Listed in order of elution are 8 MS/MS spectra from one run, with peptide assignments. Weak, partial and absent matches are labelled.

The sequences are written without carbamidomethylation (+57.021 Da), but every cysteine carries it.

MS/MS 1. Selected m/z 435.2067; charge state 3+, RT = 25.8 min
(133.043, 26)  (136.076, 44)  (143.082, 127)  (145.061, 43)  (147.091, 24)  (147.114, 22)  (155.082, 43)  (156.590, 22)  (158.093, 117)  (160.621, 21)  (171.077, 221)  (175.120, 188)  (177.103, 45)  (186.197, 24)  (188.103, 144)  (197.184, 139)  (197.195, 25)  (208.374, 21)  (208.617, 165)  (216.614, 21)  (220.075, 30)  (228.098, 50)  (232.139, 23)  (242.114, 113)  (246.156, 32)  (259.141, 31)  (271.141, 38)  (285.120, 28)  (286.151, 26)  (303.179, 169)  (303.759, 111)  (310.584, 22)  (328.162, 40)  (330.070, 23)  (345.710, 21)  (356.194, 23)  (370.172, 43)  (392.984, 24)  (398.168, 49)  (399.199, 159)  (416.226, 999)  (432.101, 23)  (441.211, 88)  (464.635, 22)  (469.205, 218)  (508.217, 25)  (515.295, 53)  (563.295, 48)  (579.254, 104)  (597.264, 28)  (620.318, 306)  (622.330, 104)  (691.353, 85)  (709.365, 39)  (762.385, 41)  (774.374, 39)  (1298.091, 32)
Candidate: GSP(ox)GGP(ox)GAAGFP(ox)GAR
Confidence: 50%
Competing matches: other (50%)
Peak annotations:
- 143.08: int AA
- 145.06: b2
- 158.09: y1-NH3
- 171.08: int P(ox)G
- 175.12: y1
- 208.62: y4^2
- 228.10: int P(ox)GG
- 242.11: int P(ox)GA
- 246.16: y2
- 285.12: int GGP(ox)G
- 286.15: y3-NH3
- 303.18: y3
- 370.17: int P(ox)GAAG
- 398.17: int P(ox)GGP(ox)G
- 399.20: y4-NH3
- 416.23: y4
- 469.21: int P(ox)GGP(ox)GA
- 563.30: y5
- 620.32: y6
- 691.35: y7
- 762.39: y8

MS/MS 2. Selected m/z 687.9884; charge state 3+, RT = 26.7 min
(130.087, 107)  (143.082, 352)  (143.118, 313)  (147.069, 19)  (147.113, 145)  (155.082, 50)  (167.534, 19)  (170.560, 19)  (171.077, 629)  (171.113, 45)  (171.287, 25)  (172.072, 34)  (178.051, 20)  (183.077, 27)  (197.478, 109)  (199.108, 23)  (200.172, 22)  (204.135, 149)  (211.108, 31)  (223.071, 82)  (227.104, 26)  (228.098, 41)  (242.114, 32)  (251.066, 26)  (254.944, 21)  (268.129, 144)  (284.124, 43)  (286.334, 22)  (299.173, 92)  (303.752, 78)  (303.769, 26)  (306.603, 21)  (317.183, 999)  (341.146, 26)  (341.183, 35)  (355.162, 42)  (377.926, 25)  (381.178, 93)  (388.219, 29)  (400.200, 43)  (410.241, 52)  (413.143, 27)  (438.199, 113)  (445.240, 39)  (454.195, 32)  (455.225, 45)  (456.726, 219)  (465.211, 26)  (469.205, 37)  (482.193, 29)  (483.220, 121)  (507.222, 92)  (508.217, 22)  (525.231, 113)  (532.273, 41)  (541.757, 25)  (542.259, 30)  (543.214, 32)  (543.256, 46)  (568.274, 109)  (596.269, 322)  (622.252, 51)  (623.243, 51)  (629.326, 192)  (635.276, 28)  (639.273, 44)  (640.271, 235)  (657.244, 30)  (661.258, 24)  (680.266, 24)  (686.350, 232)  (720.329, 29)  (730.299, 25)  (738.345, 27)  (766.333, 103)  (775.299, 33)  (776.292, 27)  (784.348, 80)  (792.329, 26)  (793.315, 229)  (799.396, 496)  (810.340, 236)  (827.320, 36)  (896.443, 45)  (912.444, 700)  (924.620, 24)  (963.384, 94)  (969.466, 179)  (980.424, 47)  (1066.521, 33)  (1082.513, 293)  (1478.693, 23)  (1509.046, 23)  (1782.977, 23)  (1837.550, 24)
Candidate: GLP(ox)GPP(ox)GSNGNP(ox)GP(ox)P(ox)GPSGAP(ox)GK
Confidence: 70%
Competing matches: other (30%)
Peak annotations:
- 130.09: y1-NH3
- 143.08: int P(ox)G-CO
- 143.12: a2
- 147.11: y1
- 155.08: int GP
- 171.08: int P(ox)G
- 171.11: b2
- 172.07: int NG
- 199.11: int P(ox)P(ox)-CO
- 204.14: y2
- 211.11: int PP(ox)
- 227.10: int P(ox)P(ox)
- 228.10: int NP(ox)
- 242.11: int GPS
- 268.13: int P(ox)GP
- 284.12: int P(ox)GP(ox)
- 299.17: y3-H2O
- 317.18: y3
- 341.15: int GP(ox)P(ox)G
- 341.18: b4
- 355.16: int PP(ox)GS
- 381.18: int P(ox)GPP(ox)
- 388.22: y4
- 400.20: y9^2
- 438.20: int P(ox)GPP(ox)G
- 445.24: y5
- 454.20: int P(ox)GP(ox)P(ox)G
- 456.73: y10^2
- 469.21: int PP(ox)GSN
- 483.22: int P(ox)GPSGA
- 525.23: int P(ox)GPP(ox)GS
- 532.27: y6
- 541.76: y12^2
- 542.26: y12^2+i
- 543.21: int P(ox)GSNGN
- 629.33: y7
- 686.35: y8
- 799.40: y9
- 912.44: y10
- 969.47: y11
- 1082.51: y12

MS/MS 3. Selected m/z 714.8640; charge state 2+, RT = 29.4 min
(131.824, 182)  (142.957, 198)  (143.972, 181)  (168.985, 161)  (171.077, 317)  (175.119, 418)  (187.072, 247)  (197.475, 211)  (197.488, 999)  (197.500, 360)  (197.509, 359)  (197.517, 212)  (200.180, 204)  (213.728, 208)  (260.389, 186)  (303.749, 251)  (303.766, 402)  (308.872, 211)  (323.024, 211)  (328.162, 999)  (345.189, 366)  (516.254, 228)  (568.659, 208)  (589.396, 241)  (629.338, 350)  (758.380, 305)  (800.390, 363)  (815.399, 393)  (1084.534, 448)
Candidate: GETGLRGEIGNP(ox)GR
Confidence: 75%
Competing matches: other (25%)
Peak annotations:
- 171.08: int P(ox)G
- 175.12: y1
- 187.07: b2
- 328.16: y3-NH3
- 345.19: y3
- 516.25: y5
- 629.34: y6
- 758.38: y7
- 800.39: b8
- 815.40: y8
- 1084.53: b11

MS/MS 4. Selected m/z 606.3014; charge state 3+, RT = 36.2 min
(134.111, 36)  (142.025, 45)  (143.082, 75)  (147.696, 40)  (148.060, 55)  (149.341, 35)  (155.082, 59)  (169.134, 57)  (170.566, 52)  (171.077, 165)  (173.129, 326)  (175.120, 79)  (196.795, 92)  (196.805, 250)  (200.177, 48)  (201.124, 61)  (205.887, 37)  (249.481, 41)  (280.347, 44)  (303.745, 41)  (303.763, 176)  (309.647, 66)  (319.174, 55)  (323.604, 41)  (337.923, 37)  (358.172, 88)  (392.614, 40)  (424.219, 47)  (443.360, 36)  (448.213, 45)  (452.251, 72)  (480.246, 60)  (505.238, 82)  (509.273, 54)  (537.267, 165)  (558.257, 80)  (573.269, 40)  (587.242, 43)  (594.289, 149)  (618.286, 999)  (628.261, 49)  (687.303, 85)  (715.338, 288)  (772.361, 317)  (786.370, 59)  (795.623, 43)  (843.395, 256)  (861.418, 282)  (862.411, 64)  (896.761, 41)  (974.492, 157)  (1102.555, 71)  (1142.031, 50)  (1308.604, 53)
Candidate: GP(ox)P(ox)GPVGPP(ox)GLAGPP(ox)GESGR
Confidence: 40%
Competing matches: GPP(ox)GP(ox)VGPP(ox)GLAGPP(ox)GESGR (25%); other (35%)
Too few site-determining ions to place the modification firmly.
Peak annotations, assuming the first:
- 143.08: a2
- 155.08: int GP
- 171.08: b2
- 175.12: y1
- 309.65: y6^2
- 319.17: y3
- 358.17: y7^2
- 424.22: int P(ox)GPVG
- 448.21: y4
- 452.25: int PP(ox)GLA
- 480.25: int P(ox)P(ox)GPV
- 505.24: y5
- 509.27: a6
- 537.27: b6
- 594.29: b7
- 618.29: y6
- 715.34: y7
- 772.36: y8
- 843.40: y9
- 861.42: b10
- 974.49: b11
- 1102.56: b13

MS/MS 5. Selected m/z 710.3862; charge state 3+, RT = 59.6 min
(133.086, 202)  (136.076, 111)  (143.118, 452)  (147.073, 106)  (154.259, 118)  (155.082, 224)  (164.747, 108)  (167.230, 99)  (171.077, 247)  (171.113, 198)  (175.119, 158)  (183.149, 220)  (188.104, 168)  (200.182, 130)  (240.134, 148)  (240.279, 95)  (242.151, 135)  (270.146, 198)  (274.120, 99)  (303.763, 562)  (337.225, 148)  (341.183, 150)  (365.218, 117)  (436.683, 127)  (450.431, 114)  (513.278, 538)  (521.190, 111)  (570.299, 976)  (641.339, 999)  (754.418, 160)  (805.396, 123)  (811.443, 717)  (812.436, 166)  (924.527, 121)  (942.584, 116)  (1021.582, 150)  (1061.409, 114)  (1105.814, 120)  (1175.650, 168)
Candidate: GLP(ox)GVAGSLGEPGPLGIAGPP(ox)GAR
Confidence: 35%
Competing matches: other (65%)
Peak annotations:
- 143.12: a2
- 155.08: int PG
- 171.08: int P(ox)G
- 171.11: b2
- 175.12: y1
- 242.15: int GIA
- 270.15: int P(ox)GV
- 341.18: b4
- 365.22: int PGPL
- 513.28: y5
- 570.30: y6
- 641.34: y7
- 754.42: y8
- 811.44: y9
- 924.53: y10
- 1021.58: y11
- 1175.65: y13

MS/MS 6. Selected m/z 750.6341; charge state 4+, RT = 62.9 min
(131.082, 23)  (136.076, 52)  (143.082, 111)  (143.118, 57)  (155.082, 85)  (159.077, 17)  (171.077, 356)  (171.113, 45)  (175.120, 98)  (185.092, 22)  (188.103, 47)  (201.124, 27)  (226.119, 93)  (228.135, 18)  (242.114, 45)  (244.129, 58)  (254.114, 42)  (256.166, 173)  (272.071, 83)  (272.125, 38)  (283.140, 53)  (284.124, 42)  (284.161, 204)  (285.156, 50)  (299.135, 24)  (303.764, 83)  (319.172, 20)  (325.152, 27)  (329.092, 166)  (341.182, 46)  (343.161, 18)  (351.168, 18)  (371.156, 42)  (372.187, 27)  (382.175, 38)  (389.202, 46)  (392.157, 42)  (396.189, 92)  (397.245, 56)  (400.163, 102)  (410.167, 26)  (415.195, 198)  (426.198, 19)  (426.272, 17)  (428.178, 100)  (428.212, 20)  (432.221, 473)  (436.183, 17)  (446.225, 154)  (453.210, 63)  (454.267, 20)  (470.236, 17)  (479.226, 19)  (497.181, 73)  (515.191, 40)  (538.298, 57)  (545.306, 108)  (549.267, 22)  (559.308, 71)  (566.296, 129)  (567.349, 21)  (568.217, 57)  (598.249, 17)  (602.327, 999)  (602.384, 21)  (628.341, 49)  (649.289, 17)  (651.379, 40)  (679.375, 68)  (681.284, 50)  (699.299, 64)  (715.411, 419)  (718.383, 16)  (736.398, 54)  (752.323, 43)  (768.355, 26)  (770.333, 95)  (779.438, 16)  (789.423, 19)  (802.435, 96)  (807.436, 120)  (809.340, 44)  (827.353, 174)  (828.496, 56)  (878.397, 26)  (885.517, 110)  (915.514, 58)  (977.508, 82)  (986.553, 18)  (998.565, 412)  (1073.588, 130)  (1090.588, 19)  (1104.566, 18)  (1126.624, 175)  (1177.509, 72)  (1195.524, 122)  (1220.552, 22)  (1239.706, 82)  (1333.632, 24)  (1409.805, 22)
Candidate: GPSGEP(ox)GTAGPP(ox)GTP(ox)GPQGLLGAP(ox)GILGLP(ox)GSR
Confidence: 65%
Competing matches: other (35%)
Peak annotations:
- 131.08: int GT-CO
- 143.08: int P(ox)G-CO
- 143.12: int GL-CO
- 155.08: b2
- 159.08: int GT
- 171.08: int P(ox)G
- 171.11: int GL
- 175.12: y1
- 185.09: int PS
- 226.12: int PQ
- 242.11: b3
- 254.11: int P(ox)GT-H2O
- 272.13: int P(ox)GT
- 283.14: int GPQ
- 284.16: int P(ox)GI
- 299.14: b4
- 319.17: y3
- 325.15: int GPP(ox)G
- 341.18: int GLP(ox)G
- 343.16: int P(ox)GTA
- 371.16: int PSGE
- 396.19: int P(ox)GPQ
- 397.25: int P(ox)GIL
- 410.17: b5-H2O
- 415.20: y4-NH3
- 428.18: b5
- 432.22: y4
- 453.21: int P(ox)GPQG
- 454.27: int P(ox)GILG
- 545.31: y5
- 566.30: int P(ox)GPQGL
- 567.35: int P(ox)GILGL
- 598.25: b7
- 602.33: y6
- 681.28: b8-H2O
- 699.30: b8
- 715.41: y7
- 752.32: b9-H2O
- 770.33: b9
- 809.34: b10-H2O
- 827.35: b10
- 828.50: y8
- 885.52: y9
- 998.57: y10
- 1126.62: y12
- 1177.51: b14-H2O
- 1195.52: b14
- 1239.71: y13
- 1409.81: y15

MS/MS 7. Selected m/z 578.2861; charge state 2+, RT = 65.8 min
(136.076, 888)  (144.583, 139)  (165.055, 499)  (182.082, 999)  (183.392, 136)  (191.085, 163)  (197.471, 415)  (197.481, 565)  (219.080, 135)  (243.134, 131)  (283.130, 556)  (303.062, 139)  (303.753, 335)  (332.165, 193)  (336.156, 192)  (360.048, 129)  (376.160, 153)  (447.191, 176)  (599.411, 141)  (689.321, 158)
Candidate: M(ox)ALDIEIATY
Confidence: 99%
Peak annotations:
- 136.08: Imm-Y
- 182.08: y1
- 191.09: a2
- 219.08: b2
- 243.13: int IE
- 283.13: y2
- 332.17: b3
- 336.16: y3-H2O
- 447.19: b4
- 689.32: b6

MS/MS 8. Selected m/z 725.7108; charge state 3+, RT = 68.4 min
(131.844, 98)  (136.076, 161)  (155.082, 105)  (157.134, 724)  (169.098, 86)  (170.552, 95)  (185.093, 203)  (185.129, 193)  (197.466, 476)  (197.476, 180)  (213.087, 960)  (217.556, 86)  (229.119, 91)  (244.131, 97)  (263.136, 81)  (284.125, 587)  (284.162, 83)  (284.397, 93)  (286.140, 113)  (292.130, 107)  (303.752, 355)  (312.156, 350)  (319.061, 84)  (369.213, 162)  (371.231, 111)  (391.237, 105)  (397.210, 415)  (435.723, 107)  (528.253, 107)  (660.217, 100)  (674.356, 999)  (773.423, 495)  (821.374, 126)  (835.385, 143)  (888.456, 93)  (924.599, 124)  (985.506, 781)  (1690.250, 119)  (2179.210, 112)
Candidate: AIETYQEVAALPDVPADLMK isolated at M+1
Confidence: 90%
Peak annotations:
- 136.08: Imm-Y
- 157.13: a2
- 169.10: int PA
- 185.09: int PD-CO
- 185.13: b2
- 213.09: int PD
- 229.12: int EV
- 284.13: int PAD
- 292.13: int YQ
- 312.16: int PDV
- 391.24: y3
- 397.21: b4-H2O
- 435.72: y8-H2O^2
- 528.25: int PADLM
- 674.36: y6
- 773.42: y7
- 835.39: b7
- 888.46: y8
- 985.51: y9

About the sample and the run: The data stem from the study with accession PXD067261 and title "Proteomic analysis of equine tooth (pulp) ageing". Material from Equus caballus was analysed. The sample: material: dental pulp of cheek tooth; extract: guanidine hydrochloride extract. Enzyme: trypsin. Instrument of acquisition: Q Exactive HF.